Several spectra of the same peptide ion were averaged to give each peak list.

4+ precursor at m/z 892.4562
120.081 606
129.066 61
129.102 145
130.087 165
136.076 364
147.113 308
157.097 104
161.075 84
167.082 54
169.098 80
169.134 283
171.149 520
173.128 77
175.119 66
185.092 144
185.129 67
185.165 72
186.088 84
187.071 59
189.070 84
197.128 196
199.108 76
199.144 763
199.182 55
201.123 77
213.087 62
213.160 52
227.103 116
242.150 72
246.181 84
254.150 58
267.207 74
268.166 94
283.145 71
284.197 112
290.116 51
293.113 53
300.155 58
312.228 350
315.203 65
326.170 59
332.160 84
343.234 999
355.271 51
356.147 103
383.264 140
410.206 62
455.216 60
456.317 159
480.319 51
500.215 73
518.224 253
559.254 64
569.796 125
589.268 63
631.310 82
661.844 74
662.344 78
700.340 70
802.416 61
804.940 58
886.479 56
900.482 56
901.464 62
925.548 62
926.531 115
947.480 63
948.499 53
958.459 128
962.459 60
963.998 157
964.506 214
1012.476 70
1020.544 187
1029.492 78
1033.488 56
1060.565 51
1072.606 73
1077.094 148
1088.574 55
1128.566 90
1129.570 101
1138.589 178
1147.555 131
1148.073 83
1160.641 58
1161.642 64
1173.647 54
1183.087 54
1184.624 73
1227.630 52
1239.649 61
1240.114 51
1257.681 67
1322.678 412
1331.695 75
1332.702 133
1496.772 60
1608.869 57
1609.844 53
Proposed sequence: AMTDYGFKVVIAPSFADIFYGNSFNNQLLPVK
Conf.: probable, 90%
Chemical formula: C168H248N38O46S | Order taken from the database: A1-T3, D4-I18, F19-G21, N22-S23, N25-L28
Explained peaks: [(343.234, "y3"), (120.081, "Imm-F"), (136.076, "Imm-Y"), (312.228, "VVI internal"), (147.113, "y1"), (518.224, "PSFAD internal"), (964.506, "b18 2+ M+1"), (130.087, "y1-NH3"), (456.317, "y4"), (963.998, "b18 2+"), (129.102, "y1-H2O"), (383.264, "VVIA internal"), (1147.555, "b21 2+"), (284.197, "VIA internal"), (246.181, "y2"), (332.160, "PSF internal"), (1148.073, "b21 2+ M+1"), (631.310, "PSFADI internal"), (1072.606, "y9"), (925.548, "y8"), (300.155, "ADI internal"), (1088.574, "y29 3+"), (1609.844, "b15-H2O")]

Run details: The biological material was derived from Escherichia coli. Fragmentation was done with HCD.